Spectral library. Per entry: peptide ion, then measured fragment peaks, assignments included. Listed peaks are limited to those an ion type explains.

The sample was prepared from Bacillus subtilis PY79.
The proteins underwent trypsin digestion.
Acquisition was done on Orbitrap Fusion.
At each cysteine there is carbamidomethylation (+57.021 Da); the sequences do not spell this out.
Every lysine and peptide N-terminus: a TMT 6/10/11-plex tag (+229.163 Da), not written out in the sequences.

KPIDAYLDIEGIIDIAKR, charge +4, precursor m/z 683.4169
	ion at 2730.645, 100.00 "precursor"
	ion at 2556.534, 2.38 "b17"
	ion at 1819.058, 5.73 "y14"
	ion at 1673.956, 7.84 "b11"
	ion at 1616.936, 3.93 "b10"
	ion at 1584.956, 5.02 "y12"
	ion at 1487.891, 5.00 "b9"
	ion at 1471.873, 7.20 "y11"
	ion at 1374.810, 32.86 "b8"
	ion at 1356.850, 11.91 "y10"
	ion at 1259.781, 4.44 "b7"
	ion at 1243.760, 5.90 "y9"
	ion at 1146.694, 13.60 "b6"
	ion at 1118.701, 6.71 "a6"
	ion at 1114.718, 3.65 "y8"
	ion at 983.624, 9.77 "b5"
	ion at 944.611, 3.42 "y6"
	ion at 927.589, 1.59 "y6-NH3"
	ion at 912.596, 34.64 "b4"
	ion at 831.526, 3.20 "y5"
	ion at 814.503, 2.31 "y5-NH3"
	ion at 769.572, 3.85 "a3"
	ion at 716.501, 22.25 "y4"
	ion at 587.430, 10.31 "b1"
	ion at 559.435, 8.85 "a1"
	ion at 558.366, 5.72 "y8²⁺ M+1"
	ion at 557.863, 4.35 "y8²⁺"
	ion at 429.303, 2.18 "internal AK"
	ion at 326.172, 2.74 "internal PID"
	ion at 230.171, 15.21 "tag ion"
	ion at 175.119, 3.38 "y1"
	ion at 136.076, 5.15 "Imm-Y"
Confidence: very strong, 99%

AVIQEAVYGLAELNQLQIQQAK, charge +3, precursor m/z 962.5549
	ion at 1473.820, 2.39 "b12"
	ion at 1299.758, 3.72 "y9"
	ion at 1273.739, 9.00 "b10"
	ion at 1160.653, 38.55 "b9"
	ion at 1103.629, 22.55 "b8"
	ion at 1057.660, 10.75 "y7"
	ion at 944.574, 17.32 "y6"
	ion at 940.569, 82.18 "b7"
	ion at 927.550, 6.56 "y6-NH3"
	ion at 912.575, 4.59 "a7"
	ion at 841.500, 100.00 "b6"
	ion at 816.516, 19.46 "y5"
	ion at 813.504, 4.11 "a6"
	ion at 770.463, 60.69 "b5"
	ion at 742.465, 5.07 "a5"
	ion at 703.432, 25.59 "y4"
	ion at 686.406, 10.06 "y4-NH3"
	ion at 685.421, 2.79 "y4-H2O"
	ion at 641.420, 24.67 "b4"
	ion at 575.373, 18.92 "y3"
	ion at 558.348, 3.48 "y3-NH3"
	ion at 513.362, 20.73 "b3"
	ion at 447.314, 28.64 "y2"
	ion at 400.277, 15.72 "b2"
	ion at 376.277, 33.54 "y1"
	ion at 372.282, 2.72 "a2"
	ion at 371.194, 2.36 "internal IQE"
	ion at 356.194, 4.54 "internal LNQ"
	ion at 334.177, 3.81 "internal AVY"
	ion at 314.172, 1.98 "internal LAE"
	ion at 301.208, 14.40 "b1"
	ion at 273.213, 5.44 "a1"
	ion at 258.110, 2.53 "internal QE"
	ion at 243.109, 5.95 "internal NQ"
	ion at 242.151, 7.52 "internal IQ"
	ion at 230.171, 31.62 "tag ion"
	ion at 221.093, 2.57 "internal YG"
	ion at 201.087, 4.69 "internal EA"
	ion at 136.076, 13.13 "Imm-Y"
	ion at 101.071, 2.41 "Imm-Q"
Confidence: very strong, 99%